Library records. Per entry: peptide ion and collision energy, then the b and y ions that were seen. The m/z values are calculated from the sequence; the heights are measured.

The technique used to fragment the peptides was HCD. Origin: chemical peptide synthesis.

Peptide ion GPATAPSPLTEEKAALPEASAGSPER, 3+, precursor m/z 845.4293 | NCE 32
1. 155.081|642 [b2]
2. 175.119|371 [y1]
3. 226.119|619 [b3]
4. 327.166|306 [b4]
5. 398.203|297 [b5]
6. 401.214|173 [y3]
7. 488.246|117 [y4]
8. 500.738|188 [y10 2+]
9. 545.268|272 [y5]
10. 557.280|39 [y11 2+]
11. 582.288|44 [b7]
12. 616.305|287 [y6]
13. 703.337|177 [y7]
14. 774.374|242 [y8]
15. 903.417|106 [y9]
16. 977.000|173 [y19 2+]
17. 1000.469|999 [y10]
18. 1069.042|283 [y21 2+]
19. 1104.561|97 [y22 2+]
20. 1184.591|212 [y12]
21. 1190.603|59 [y24 2+]
22. 1255.628|247 [y13]
23. 1383.723|105 [y14]
24. 1512.765|68 [y15]

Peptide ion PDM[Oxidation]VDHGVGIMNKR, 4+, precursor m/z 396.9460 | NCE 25
1. 175.119|281 [y1]
2. 213.087|187 [b2]
3. 274.652|295 [y4 2+]
4. 303.214|258 [y2]
5. 331.194|59 [y5 2+]
6. 337.855|337 [y9 3+]
7. 356.142|245 [b6 2+]
8. 359.705|344 [y6 2+]
9. 360.122|67 [b3]
10. 376.198|72 [y10 3+]
11. 384.653|216 [b7 2+]
12. 409.239|184 [y7 2+]
13. 417.257|883 [y3]
14. 437.750|686 [y8 2+]
15. 458.232|175 [y12 3+]
16. 462.698|997 [b9 2+]
17. 496.575|999 [y13 3+]
18. 506.279|250 [y9 2+]
19. 519.240|208 [b10 2+]
20. 548.297|693 [y4]
21. 563.793|159 [y10 2+]
22. 574.218|173 [b5]
23. 613.327|396 [y11 2+]
24. 718.403|357 [y6]
25. 924.388|134 [b9]

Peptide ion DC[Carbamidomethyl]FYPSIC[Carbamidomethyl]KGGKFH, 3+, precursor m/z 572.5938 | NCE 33
1. 156.077|718 [y1]
2. 273.145|4 [y5 2+]
3. 276.065|521 [b2]
4. 303.145|106 [y2]
5. 337.193|11 [y6 2+]
6. 417.208|58 [y7 2+]
7. 423.133|97 [b3]
8. 431.240|13 [y3]
9. 473.750|63 [y8 2+]
10. 488.262|34 [y4]
11. 517.266|122 [y9 2+]
12. 545.283|120 [y5]
13. 565.792|999 [y10 2+]
14. 586.197|6 [b4]
15. 647.324|243 [y11 2+]
16. 673.378|59 [y6]
17. 720.858|78 [y12 2+]
18. 833.409|96 [y7]
19. 946.493|31 [y8]
20. 1033.525|44 [y9]
21. 1130.578|86 [y10]

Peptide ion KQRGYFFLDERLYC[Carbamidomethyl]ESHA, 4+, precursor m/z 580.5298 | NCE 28
1. 227.114|101 [y2]
2. 314.146|75 [y3]
3. 317.177|39 [b5 2+]
4. 390.711|132 [b6 2+]
5. 464.245|169 [b7 2+]
6. 520.787|92 [b8 2+]
7. 578.301|566 [b9 2+]
8. 582.759|999 [y9 2+]
9. 603.219|28 [y5]
10. 626.310|27 [b14 3+]
11. 633.347|70 [b5]
12. 640.272|304 [y10 2+]
13. 669.324|51 [b15 3+]
14. 696.814|330 [y11 2+]
15. 698.335|71 [b16 3+]
16. 731.006|208 [y17 3+]
17. 770.348|231 [y12 2+]
18. 777.415|32 [b12 2+]
19. 780.415|41 [b6]

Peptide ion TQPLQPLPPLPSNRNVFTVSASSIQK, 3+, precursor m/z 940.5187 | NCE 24
1. 147.113|12 [y1]
2. 230.114|213 [b2]
3. 275.171|16 [y2]
4. 327.166|25 [b3]
5. 388.255|7 [y3]
6. 440.250|67 [b4]
7. 475.287|6 [y4]
8. 562.320|11 [y5]
9. 568.309|155 [b5]
10. 665.362|11 [b6]
11. 720.389|28 [y7]
12. 778.446|52 [b7]
13. 819.434|8 [y15 2+]
14. 819.457|8 [y8]
15. 867.960|82 [y16 2+]
16. 920.505|15 [y9]
17. 973.029|34 [y18 2+]
18. 1021.555|463 [y19 2+]
19. 1067.573|20 [y10]
20. 1078.097|43 [y20 2+]
21. 1126.624|999 [y21 2+]
22. 1190.653|78 [y22 2+]
23. 1247.195|27 [y23 2+]
24. 1295.721|176 [y24 2+]

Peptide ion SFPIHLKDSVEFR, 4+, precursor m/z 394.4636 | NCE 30
1. 175.119|670 [y1]
2. 226.119|54 [y3 2+]
3. 235.108|234 [b2]
4. 322.187|989 [y2]
5. 348.197|289 [b6 2+]
6. 377.537|187 [y9 3+]
7. 415.231|92 [y10 3+]
8. 418.556|54 [b11 3+]
9. 440.730|46 [y7 2+]
10. 447.582|426 [y11 3+]
11. 451.230|937 [y3]
12. 497.272|93 [y8 2+]
13. 550.298|157 [y4]
14. 565.801|999 [y9 2+]
15. 622.343|209 [y10 2+]
16. 627.330|32 [b11 2+]
17. 637.330|492 [y5]
18. 670.870|92 [y11 2+]
19. 752.357|597 [y6]
20. 880.452|508 [y7]
21. 993.536|270 [y8]

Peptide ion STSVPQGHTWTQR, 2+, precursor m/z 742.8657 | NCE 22
1. 175.119|24 [y1]
2. 189.087|32 [b2]
3. 276.119|91 [b3]
4. 303.178|11 [y2]
5. 375.187|102 [b4]
6. 404.225|39 [y3]
7. 555.776|999 [y9 2+]
8. 590.305|33 [y4]
9. 600.299|16 [b6]
10. 605.310|95 [y10 2+]
11. 648.826|136 [y11 2+]
12. 657.320|7 [b7]
13. 691.352|66 [y5]
14. 699.350|12 [y12 2+]
15. 794.379|34 [b8]
16. 828.411|36 [y6]
17. 885.433|53 [y7]
18. 895.427|27 [b9]
19. 1013.491|27 [y8]
20. 1081.506|15 [b10]
21. 1110.544|666 [y9]
22. 1182.554|10 [b11]
23. 1209.612|7 [y10]
24. 1296.644|11 [y11]
25. 1310.612|13 [b12]